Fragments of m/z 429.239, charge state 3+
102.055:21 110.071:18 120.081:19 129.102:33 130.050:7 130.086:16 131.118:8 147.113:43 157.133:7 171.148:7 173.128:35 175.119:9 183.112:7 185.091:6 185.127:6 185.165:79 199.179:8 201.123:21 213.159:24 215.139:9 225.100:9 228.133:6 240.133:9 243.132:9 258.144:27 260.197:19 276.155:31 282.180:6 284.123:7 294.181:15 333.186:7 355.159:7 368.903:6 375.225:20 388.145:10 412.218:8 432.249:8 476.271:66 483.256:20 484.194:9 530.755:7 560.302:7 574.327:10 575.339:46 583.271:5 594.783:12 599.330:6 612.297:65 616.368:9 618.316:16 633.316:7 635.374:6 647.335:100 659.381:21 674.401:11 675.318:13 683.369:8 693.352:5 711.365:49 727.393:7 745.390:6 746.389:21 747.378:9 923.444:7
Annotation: 147.113 y1 +K, 276.155 y2 +E, 375.225 y3 +V, 476.271 y4 +T, 575.339 y5 +V, 674.401 y6 +V, 412.218 b4, 483.256 b5 +A, 612.297 b6 +E, 711.365 b7 +V, 129.102 y1-H2O, 130.086 y1-NH3, 258.144 y2-H2O, 693.352 b7-H2O, 683.369 a7, 284.123 PGE internal, 355.159 PGEA internal, 583.271 PGEAEV internal, 102.055 Imm-E
Ranking:
* KPGEAEVVTVEK (confidence 99%)
Elemental formula: C56H96N14O20 | Explained intensity: 43% | Bonds covered: 8 of 11 | Protein: Calmegin (Clgn, P52194) | Protein positions: 540-551 | Species: Mus musculus | Precursor neutral mass: 1284.695 Da | Residues the ladder does not order: K1-E4

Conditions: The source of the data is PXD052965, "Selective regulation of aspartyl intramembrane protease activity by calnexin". Taxon: Mus musculus. The study characterises the in vivo interactome of the testis-specific intramembrane protease SPPL2c. SPPL2c complexes were immunoprecipitated with anti-SPPL2c beads from testis lysates of wild type and SPPL2c-deficient mice and analysed by label-free LC-MS/MS to find co-purified partners. Recorded for this sample: material: testis; treatment: immunoprecipitation with anti-SPPL2c beads; extract: 0.5% DDM lysate, on-bead tryptic digest. The digesting enzyme was trypsin. Instrument | Q Exactive HF.